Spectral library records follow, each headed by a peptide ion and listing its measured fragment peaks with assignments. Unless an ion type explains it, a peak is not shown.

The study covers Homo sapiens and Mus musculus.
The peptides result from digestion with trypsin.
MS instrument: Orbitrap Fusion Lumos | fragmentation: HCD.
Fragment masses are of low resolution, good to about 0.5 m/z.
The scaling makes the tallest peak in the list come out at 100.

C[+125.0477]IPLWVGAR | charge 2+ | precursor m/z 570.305
175.10 3 y1
201.18 4 a1
303.12 7 y3
314.15 50 a2
342.17 10 b2
399.87 15 y7++
402.30 6 y4
552.31 8 b4
553.31 4 b4 isotope
588.31 17 y5
589.22 6 y5 isotope
701.43 6 y6
781.46 5 y7-NH3
798.48 100 y7
799.48 37 y7 isotope
Match probability: 0.99